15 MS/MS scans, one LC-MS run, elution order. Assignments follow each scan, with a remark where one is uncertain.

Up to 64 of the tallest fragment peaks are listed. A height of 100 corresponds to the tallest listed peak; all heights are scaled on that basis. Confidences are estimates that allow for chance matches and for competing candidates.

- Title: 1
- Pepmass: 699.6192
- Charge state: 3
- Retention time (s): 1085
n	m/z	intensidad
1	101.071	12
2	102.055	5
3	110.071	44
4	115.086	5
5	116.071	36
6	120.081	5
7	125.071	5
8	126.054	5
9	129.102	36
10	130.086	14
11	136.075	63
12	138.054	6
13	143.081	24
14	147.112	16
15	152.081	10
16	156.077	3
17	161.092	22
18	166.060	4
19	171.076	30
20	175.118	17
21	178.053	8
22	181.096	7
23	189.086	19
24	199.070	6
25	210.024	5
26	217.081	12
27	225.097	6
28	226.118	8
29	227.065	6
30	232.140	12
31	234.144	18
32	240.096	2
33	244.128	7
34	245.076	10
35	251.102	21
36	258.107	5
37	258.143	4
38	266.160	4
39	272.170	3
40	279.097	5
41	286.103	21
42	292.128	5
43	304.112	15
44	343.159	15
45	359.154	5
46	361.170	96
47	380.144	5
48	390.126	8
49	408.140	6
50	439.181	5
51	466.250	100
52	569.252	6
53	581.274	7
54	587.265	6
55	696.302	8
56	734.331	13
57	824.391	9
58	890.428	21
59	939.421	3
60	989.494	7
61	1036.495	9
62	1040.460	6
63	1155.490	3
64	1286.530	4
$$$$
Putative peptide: STDYQESMDTDKDDPHGR
P(correct): 99%
Mass error: -1.5 ppm
Species: Homo sapiens
Order not fixed by the main ion series: S1-T2, Y4-S7, P15-H16
Annotated peaks: 175.118 [y1]; 232.140 [y2]; 466.250 [y4]; 581.274 [y5]; 696.302 [y6]; 824.391 [y7]; 939.421 [y8]; 1040.460 [y9]; 1155.490 [y10]; 1286.530 [y11]; 189.086 [b2]; 304.112 [b3]; 569.252 [y10-H2O++]; 171.076 [b2-H2O]; 286.103 [b3-H2O]; 161.092 [a2]; 199.070 [internal TD-H2O]; 217.081 [internal TD]; 240.096 [internal QE-H2O]; 244.128 [internal DK]; 251.102 [internal DY-CO]; 258.107 [internal QE]; 279.097 [internal DY]; 292.128 [internal YQ]; 359.154 [internal DKD]; 380.144 [internal TDY]; 101.071 [immonium Q]; 102.055 [immonium E]; 110.071 [immonium H]; 136.075 [immonium Y]

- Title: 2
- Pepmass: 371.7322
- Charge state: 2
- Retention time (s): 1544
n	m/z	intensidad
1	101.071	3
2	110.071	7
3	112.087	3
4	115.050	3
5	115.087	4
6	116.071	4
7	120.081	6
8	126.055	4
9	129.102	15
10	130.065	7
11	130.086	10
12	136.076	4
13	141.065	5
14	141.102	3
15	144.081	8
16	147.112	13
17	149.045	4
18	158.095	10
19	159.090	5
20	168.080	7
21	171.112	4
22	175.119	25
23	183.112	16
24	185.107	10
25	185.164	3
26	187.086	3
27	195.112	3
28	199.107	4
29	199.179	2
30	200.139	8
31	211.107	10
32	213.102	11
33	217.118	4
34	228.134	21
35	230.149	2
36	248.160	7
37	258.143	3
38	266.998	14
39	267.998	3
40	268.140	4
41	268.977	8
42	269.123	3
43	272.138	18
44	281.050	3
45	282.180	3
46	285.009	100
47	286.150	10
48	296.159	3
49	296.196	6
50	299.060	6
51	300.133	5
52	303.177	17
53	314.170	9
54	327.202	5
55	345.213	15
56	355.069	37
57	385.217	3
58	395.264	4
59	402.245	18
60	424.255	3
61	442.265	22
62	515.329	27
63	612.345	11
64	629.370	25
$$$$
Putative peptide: QVLGGLR
P(correct): 60%
Annotated peaks: 175.119 [y1]; 402.245 [y4]; 515.329 [y5]; 228.134 [b2]; 158.095 [y1-NH3]; 385.217 [y4-NH3]; 211.107 [b2-NH3]; 101.071 [a1]; 200.139 [a2]; 112.087 [immonium R-NH3]

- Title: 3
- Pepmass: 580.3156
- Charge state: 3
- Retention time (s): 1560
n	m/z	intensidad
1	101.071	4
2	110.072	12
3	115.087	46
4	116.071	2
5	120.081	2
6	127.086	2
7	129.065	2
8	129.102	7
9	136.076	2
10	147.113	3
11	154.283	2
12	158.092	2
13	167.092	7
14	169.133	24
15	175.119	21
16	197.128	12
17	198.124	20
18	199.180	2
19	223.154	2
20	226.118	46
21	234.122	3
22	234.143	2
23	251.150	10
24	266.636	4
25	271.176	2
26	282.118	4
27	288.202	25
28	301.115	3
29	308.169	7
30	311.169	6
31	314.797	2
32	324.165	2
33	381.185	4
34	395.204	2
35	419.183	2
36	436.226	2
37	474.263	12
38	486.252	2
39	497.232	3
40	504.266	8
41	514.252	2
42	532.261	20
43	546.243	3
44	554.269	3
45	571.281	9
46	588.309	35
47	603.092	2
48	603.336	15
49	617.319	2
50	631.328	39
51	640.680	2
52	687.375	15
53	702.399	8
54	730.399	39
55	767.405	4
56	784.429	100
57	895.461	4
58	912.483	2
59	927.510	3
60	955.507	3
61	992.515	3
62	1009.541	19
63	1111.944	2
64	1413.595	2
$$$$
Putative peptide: (cam)-LHSHVVPQPVNGEIR
P(correct): 65%
Annotated peaks: 175.119 [y1]; 288.202 [y2]; 474.263 [y4]; 588.309 [y5]; 687.375 [y6]; 784.429 [y7]; 912.483 [y8]; 1009.541 [y9]; 308.169 [b2]; 395.204 [b3]; 532.261 [b4]; 266.636 [b4++]; 631.328 [b5]; 730.399 [b6]; 955.507 [b8]; 158.092 [y1-NH3]; 271.176 [y2-NH3]; 571.281 [y5-NH3]; 767.405 [y7-NH3]; 895.461 [y8-NH3]; 992.515 [y9-NH3]; 514.252 [b4-H2O]; 504.266 [a4]; 603.336 [a5]; 702.399 [a6]; 927.510 [a8]; 169.133 [internal VP-CO]; 197.128 [internal VP]; 198.124 [internal PQ-CO]; 226.118 [internal PQ]; 301.115 [internal NGE]; 311.169 [internal PVN]; 324.165 [internal SHV]; 497.232 [internal PVNGE]; 101.071 [immonium Q]; 110.072 [immonium H]

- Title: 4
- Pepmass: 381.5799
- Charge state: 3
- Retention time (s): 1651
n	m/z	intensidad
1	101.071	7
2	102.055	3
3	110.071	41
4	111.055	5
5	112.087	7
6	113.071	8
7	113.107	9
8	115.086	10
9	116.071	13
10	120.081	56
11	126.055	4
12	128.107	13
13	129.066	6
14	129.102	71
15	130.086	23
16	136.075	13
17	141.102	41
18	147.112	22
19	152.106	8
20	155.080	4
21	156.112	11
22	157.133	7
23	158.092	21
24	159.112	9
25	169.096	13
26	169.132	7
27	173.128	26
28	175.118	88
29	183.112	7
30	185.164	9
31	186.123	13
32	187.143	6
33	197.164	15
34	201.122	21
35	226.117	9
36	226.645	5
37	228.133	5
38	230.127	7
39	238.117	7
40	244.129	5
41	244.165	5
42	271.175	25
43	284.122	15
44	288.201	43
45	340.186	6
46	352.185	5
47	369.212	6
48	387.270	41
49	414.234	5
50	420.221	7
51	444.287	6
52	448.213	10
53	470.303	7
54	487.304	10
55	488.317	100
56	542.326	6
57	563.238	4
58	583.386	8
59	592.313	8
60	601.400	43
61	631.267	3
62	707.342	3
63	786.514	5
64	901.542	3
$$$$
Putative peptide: KLDK(cam)LTVLR
P(correct): 45%
Other contenders: KLD(cam)KLTVLR (15%); (cam)-KLDKLTVLR (10%); K(cam)LDKLTVLR (10%)
Annotated peaks (first sequence): 175.118 [y1]; 288.201 [y2]; 387.270 [y3]; 488.317 [y4]; 601.400 [y5]; 786.514 [y6]; 901.542 [y7]; 542.326 [b4]; 158.092 [y1-NH3]; 271.175 [y2-NH3]; 470.303 [y4-H2O]; 583.386 [y5-H2O]; 340.186 [b3-NH3]; 414.234 [internal LDK(cam)]; 112.087 [immonium R-NH3]

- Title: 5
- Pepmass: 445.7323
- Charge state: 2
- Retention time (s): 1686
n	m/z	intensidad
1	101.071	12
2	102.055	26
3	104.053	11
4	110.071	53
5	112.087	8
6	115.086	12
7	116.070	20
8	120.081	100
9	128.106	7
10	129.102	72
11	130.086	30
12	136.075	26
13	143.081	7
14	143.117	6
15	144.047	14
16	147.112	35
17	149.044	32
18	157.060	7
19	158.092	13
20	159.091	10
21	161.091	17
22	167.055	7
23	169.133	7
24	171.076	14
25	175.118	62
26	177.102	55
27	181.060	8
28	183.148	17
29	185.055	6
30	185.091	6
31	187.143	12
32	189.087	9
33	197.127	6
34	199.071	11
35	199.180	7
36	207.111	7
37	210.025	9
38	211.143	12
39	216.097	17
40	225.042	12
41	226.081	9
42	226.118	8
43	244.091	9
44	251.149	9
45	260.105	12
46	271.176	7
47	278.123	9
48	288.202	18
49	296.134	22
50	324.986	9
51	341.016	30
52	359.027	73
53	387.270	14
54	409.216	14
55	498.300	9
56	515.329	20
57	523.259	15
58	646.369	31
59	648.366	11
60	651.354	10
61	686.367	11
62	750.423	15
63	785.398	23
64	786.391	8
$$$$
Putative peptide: NEMQVLR selected as M+1
P(correct): 99%
Species: Homo sapiens
Order not fixed by the main ion series: N1-E2
Annotated peaks: 175.118 [y1]; 288.202 [y2]; 387.270 [y3]; 515.329 [y4]; 646.369 [y5]; 244.091 [b2]; 158.092 [y1-NH3]; 271.176 [y2-NH3]; 498.300 [y4-NH3]; 226.081 [b2-H2O]; 216.097 [a2]; 101.071 [immonium Q]; 102.055 [immonium E]; 104.053 [immonium M]; 112.087 [immonium R-NH3]

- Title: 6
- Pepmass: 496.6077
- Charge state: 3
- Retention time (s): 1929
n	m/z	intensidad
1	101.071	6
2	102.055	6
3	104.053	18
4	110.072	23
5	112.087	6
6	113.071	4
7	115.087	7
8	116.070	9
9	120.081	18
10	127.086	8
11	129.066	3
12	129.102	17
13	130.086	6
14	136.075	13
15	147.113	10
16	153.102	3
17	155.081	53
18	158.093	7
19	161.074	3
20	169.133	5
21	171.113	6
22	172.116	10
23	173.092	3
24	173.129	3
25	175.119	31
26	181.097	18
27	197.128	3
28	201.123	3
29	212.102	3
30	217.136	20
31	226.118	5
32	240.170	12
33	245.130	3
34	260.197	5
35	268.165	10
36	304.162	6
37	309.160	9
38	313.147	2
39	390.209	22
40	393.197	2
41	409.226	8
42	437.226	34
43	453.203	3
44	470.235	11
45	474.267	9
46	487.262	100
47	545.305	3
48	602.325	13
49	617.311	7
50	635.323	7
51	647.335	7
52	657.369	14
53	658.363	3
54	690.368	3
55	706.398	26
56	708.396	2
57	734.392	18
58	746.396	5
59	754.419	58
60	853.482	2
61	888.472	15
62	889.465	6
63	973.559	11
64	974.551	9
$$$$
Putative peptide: (ac)-RTHPTVPGIPGGTR
P(correct): 75%
Annotated peaks: 175.119 [y1]; 390.209 [y4]; 487.262 [y5]; 657.369 [y7]; 754.419 [y8]; 853.482 [y9]; 437.226 [b3]; 635.323 [b5]; 734.392 [b6]; 888.472 [b8]; 158.093 [y1-NH3]; 470.235 [y5-NH3]; 617.311 [b5-H2O]; 309.160 [b5-H2O++]; 409.226 [a3]; 706.398 [a6]; 127.086 [internal PG-CO]; 155.081 [internal PG]; 169.133 [internal VP-CO]; 171.113 [internal GI]; 173.129 [internal TV-CO]; 197.128 [internal VP]; 201.123 [internal TV]; 212.102 [internal PGG]; 268.165 [internal PGI]; 110.072 [immonium H]; 112.087 [immonium R-NH3]

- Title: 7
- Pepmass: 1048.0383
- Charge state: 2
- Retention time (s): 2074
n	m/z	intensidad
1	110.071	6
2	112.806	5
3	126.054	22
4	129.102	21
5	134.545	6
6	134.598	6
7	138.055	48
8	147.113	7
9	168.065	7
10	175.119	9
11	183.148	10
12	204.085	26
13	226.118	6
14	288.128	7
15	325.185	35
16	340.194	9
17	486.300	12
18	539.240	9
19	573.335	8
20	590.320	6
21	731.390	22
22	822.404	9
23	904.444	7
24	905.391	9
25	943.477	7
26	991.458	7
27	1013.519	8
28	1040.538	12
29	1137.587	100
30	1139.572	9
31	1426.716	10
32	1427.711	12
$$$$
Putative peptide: GSSPLNITSTPPPDASSPGGKK
P(correct): 90%
Mass error: +1.3 ppm
Species: Homo sapiens
Order not fixed by the main ion series: G1-I7, T8-T10, P13-S16, P18-K21
Annotated peaks: 147.113 [y1]; 486.300 [y5]; 573.335 [y6]; 943.477 [y10]; 1040.538 [y11]; 1137.587 [y12]; 1426.716 [y15]; 129.102 [y1-H2O]; 539.240 [b6-NH3]; 325.185 [internal PLN]; 1427.711 [y15 isotope]

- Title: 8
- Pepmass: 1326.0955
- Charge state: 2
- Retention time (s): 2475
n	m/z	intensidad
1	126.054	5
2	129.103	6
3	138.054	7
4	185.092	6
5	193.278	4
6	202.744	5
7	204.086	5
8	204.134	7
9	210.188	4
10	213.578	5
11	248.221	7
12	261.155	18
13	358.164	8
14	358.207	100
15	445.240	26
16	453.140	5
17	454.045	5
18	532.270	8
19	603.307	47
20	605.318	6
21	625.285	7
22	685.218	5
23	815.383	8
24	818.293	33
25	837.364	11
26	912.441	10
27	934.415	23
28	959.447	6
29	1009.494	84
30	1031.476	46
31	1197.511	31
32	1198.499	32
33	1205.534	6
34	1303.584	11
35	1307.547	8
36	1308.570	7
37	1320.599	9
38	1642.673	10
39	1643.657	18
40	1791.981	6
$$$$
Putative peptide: GSSPSSC(cam)GSSPLNITSTPPPDASSPGGK + a sodium ion in place of a proton (+21.982 Da) (site open)
P(correct): 40%
Annotated peaks: 204.134 [y2]; 261.155 [y3]; 358.207 [y4]; 445.240 [y5]; 532.270 [y6]; 603.307 [y7]; 837.364 [y9]; 934.415 [y10]; 1031.476 [y11]; 1320.599 [y14]; 129.103 [y1-H2O]; 1303.584 [y14-NH3]; 185.092 [internal SP]

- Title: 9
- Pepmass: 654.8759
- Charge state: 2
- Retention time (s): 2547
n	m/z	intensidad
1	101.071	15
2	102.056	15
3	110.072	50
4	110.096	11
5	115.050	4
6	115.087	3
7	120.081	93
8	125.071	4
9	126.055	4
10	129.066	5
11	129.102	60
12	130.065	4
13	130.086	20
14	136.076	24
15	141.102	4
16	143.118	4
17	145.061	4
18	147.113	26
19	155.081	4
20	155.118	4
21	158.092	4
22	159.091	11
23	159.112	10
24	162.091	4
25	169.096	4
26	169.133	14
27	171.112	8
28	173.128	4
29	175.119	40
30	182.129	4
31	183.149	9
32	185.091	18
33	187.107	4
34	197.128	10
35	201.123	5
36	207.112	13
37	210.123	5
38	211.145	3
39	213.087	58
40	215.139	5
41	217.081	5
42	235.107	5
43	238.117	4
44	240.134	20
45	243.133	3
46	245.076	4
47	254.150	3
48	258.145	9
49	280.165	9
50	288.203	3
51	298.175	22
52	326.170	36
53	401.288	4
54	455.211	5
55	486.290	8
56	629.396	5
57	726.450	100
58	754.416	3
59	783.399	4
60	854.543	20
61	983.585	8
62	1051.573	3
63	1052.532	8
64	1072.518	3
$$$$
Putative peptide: (+26)-EGLEKPVEIIR
P(correct): 90%
Mass error: -5.8 ppm
Species: Homo sapiens
Order not fixed by the main ion series: E1-G2, V7-E8
Annotated peaks: 175.119 [y1]; 288.203 [y2]; 401.288 [y3]; 629.396 [y5]; 726.450 [y6]; 854.543 [y7]; 983.585 [y8]; 213.087 [b2]; 326.170 [b3]; 455.211 [b4]; 158.092 [y1-NH3]; 185.091 [a2]; 298.175 [a3]; 102.056 [immonium E]

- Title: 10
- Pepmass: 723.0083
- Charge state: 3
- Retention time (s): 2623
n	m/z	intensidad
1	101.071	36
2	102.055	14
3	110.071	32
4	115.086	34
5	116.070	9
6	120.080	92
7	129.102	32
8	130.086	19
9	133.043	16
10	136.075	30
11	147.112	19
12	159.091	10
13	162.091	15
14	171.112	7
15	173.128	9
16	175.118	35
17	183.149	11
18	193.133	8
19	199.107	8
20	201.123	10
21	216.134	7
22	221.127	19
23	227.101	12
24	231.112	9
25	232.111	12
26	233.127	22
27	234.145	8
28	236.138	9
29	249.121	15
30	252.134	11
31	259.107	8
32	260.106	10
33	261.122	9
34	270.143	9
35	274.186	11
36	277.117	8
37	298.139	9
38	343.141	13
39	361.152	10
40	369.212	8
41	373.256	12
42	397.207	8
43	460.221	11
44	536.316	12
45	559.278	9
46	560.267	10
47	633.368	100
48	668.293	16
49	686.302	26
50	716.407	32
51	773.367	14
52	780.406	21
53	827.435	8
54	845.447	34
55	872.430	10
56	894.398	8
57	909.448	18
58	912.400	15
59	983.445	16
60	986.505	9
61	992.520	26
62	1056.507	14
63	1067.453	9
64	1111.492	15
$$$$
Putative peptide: EK(ac)DRDPEAQFEM(ox)PYVVR
P(correct): 55%
Other contenders: (ac)-EKDRDPEAQFEM(ox)PYVVR (35%)
Species: Homo sapiens
Annotated peaks (first sequence): 175.118 [y1]; 274.186 [y2]; 373.256 [y3]; 536.316 [y4]; 633.368 [y5]; 780.406 [y6]; 909.448 [y7]; 1056.507 [y8]; 686.302 [b5]; 912.400 [b7]; 983.445 [b8]; 1111.492 [b9]; 716.407 [y6-CH4SO]; 845.447 [y7-CH4SO]; 992.520 [y8-CH4SO]; 668.293 [b5-H2O]; 894.398 [b7-H2O]; 102.055 [a1]; 199.107 [internal PE-CO]; 227.101 [internal PE]; 233.127 [internal PY-CO]; 249.121 [internal FE-CO]; 259.107 [internal FE-H2O]; 261.122 [internal PY]; 277.117 [internal FE]; 298.139 [internal PEA]; 101.071 [immonium Q]; 120.080 [immonium F]; 136.075 [immonium Y]

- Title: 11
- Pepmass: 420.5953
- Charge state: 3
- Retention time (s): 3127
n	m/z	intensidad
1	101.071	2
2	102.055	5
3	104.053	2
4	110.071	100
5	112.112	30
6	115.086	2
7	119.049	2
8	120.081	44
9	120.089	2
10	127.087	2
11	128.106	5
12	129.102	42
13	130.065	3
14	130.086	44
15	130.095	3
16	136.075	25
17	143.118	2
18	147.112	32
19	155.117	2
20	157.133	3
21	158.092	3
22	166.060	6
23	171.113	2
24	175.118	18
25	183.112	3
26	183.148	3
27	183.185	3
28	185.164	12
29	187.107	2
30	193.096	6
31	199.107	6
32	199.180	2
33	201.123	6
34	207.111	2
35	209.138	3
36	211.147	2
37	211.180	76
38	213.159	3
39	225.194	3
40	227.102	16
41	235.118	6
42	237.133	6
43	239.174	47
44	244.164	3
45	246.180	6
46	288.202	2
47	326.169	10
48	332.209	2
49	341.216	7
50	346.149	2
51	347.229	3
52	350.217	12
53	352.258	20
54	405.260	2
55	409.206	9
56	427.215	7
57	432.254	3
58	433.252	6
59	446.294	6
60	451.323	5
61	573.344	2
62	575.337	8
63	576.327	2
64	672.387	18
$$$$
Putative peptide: (+26)-LVIVHPEVTVK
P(correct): 90%
Mass error: -0.7 ppm
Species: Homo sapiens
Order not fixed by the main ion series: L1-V2
Annotated peaks: 147.112 [y1]; 246.180 [y2]; 347.229 [y3]; 446.294 [y4]; 575.337 [y5]; 672.387 [y6]; 239.174 [b2]; 352.258 [b3]; 451.323 [b4]; 129.102 [y1-H2O]; 130.086 [y1-NH3]; 112.112 [a1]; 211.180 [a2]; 183.112 [internal VT-H2O]; 185.164 [internal VI-CO]; 199.107 [internal PE-CO]; 201.123 [internal VT]; 209.138 [internal VH-CO]; 213.159 [internal VI]; 227.102 [internal PE]; 235.118 [internal HP]; 237.133 [internal VH]; 326.169 [internal PEV]; 350.217 [internal IVH]; 427.215 [internal PEVT]; 102.055 [immonium E]; 110.071 [immonium H]

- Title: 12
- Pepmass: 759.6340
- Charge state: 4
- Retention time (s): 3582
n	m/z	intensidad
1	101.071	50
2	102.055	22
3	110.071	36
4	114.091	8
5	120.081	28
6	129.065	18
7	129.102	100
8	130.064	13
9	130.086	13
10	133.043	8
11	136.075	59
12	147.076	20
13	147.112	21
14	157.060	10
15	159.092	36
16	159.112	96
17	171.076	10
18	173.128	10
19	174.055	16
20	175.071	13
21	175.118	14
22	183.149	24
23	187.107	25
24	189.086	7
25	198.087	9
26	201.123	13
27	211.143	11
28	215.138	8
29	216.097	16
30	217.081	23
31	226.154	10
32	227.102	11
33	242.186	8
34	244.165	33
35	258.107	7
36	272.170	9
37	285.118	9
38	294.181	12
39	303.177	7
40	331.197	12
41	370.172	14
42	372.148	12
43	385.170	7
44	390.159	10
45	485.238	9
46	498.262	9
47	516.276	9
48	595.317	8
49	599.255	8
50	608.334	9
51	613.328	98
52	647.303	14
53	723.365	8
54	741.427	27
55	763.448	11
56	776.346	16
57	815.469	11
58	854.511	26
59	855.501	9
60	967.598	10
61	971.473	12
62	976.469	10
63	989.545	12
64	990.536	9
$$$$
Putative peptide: APLRPEVPEIQEC(cam)PIAQESLESQEQR selected as M+2
P(correct): 90%
Species: Homo sapiens
Order not fixed by the main ion series: A1-V7, P8-E9, I10-E18, S19-L20, S22-E24
Annotated peaks: 175.118 [y1]; 303.177 [y2]; 647.303 [y5]; 776.346 [y6]; 976.469 [y8]; 763.448 [b7]; 989.545 [b9]; 101.071 [immonium Q]; 102.055 [immonium E]; 133.043 [immonium C(cam)]

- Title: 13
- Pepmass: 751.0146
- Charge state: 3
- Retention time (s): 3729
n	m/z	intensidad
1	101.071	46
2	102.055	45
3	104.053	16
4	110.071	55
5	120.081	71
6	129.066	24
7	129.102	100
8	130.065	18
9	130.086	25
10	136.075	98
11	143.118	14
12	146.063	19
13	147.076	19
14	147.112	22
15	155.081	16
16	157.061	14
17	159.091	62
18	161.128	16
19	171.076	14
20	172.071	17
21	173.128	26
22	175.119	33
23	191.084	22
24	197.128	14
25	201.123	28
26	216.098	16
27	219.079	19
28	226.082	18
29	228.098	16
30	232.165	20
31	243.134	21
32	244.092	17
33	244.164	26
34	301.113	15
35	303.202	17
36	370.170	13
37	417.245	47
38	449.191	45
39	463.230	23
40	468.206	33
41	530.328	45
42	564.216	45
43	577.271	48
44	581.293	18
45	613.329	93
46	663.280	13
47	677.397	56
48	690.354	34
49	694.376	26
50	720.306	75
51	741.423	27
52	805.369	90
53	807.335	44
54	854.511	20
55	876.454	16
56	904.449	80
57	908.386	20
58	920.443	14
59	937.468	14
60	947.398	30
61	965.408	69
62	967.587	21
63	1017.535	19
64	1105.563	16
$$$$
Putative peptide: MSPGPTDLLSSSLGTSGVDC(cam)NR
P(correct): 90%
Mass error: -1.6 ppm
Species: Homo sapiens
Order not fixed by the main ion series: M1-S2, P3-L13, C20-N21
Annotated peaks: 175.119 [y1]; 449.191 [y3]; 564.216 [y4]; 663.280 [y5]; 720.306 [y6]; 807.335 [y7]; 908.386 [y8]; 965.408 [y9]; 219.079 [b2]; 947.398 [y9-H2O]; 191.084 [a2]; 468.206 [internal PGPTD]; 581.293 [internal PGPTDL]; 104.053 [immonium M]

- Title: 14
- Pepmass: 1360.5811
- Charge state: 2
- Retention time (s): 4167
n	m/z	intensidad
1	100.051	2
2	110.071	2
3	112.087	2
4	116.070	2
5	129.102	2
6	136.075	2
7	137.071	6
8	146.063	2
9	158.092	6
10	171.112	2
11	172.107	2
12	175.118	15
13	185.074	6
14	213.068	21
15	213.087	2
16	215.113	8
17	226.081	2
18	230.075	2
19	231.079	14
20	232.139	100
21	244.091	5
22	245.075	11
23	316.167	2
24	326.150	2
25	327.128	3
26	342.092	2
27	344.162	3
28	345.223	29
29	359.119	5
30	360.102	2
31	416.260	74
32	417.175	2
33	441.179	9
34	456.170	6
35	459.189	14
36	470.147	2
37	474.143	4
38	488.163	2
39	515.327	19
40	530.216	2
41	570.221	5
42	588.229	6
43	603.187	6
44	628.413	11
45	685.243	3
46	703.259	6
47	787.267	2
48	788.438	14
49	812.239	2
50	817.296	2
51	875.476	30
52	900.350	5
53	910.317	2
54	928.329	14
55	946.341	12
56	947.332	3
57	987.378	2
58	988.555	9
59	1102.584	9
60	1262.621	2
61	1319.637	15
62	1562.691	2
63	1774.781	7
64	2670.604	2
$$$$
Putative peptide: (ac)-MGLDEDNEPDNEGC(cam)NLSC(cam)LVAIGR
P(correct): 65%
Annotated peaks: 175.118 [y1]; 232.139 [y2]; 345.223 [y3]; 416.260 [y4]; 515.327 [y5]; 628.413 [y6]; 788.438 [y7]; 875.476 [y8]; 988.555 [y9]; 1262.621 [y11]; 1319.637 [y12]; 231.079 [b2]; 344.162 [b3]; 459.189 [b4]; 588.229 [b5]; 703.259 [b6]; 817.296 [b7]; 946.341 [b8]; 158.092 [y1-NH3]; 215.113 [y2-NH3]; 213.068 [b2-H2O]; 326.150 [b3-H2O]; 441.179 [b4-H2O]; 570.221 [b5-H2O]; 685.243 [b6-H2O]; 928.329 [b8-H2O]; 146.063 [a1]; 316.167 [a3]; 171.112 [internal GL]; 213.087 [internal PD]; 226.081 [internal NE-H2O]; 230.075 [internal DN]; 244.091 [internal NE]; 245.075 [internal DE]; 327.128 [internal PDN]; 342.092 [internal DED-H2O]; 359.119 [internal EDN]; 360.102 [internal DED]; 456.170 [internal DNEP]; 474.143 [internal DEDN]; 488.163 [internal EDNE]; 112.087 [immonium R-NH3]

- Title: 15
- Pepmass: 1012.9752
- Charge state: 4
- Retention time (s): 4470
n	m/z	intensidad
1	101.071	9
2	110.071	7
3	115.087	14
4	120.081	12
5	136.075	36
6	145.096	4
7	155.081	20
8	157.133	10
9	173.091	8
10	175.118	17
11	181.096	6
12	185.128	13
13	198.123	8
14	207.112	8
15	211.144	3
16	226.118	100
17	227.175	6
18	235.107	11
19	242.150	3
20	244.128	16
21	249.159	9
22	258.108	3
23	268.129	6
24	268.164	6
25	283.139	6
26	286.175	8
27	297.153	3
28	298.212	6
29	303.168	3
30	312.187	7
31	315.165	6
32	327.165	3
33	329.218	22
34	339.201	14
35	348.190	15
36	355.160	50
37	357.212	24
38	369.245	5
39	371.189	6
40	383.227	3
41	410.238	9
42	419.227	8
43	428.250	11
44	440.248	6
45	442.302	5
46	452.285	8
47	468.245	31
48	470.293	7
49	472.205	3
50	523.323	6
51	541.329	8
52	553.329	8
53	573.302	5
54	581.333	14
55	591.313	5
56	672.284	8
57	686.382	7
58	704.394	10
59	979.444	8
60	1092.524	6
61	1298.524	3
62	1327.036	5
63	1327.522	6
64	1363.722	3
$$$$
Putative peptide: not identified

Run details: Source organism: Homo sapiens. The study examines how the circadian clock protein BMAL1 protects primate mesenchymal progenitor cells from aging by stabilizing heterochromatin and silencing LINE1. This dataset identifies BMAL1-interacting proteins by pull-down with BMAL1 as bait compared with a luciferase (Luc) control, followed by LC-MS/MS. Pull-down proteins separated by gel; bands excised and in-gel digested; nanoLC (Easy nLC 1000) coupled to Q Exactive, data-dependent acquisition, MS1 resolution 70,000, m/z 300–1600. Proteolysis was carried out with trypsin. Acquisition details: instrument Q Exactive, fragmentation HCD.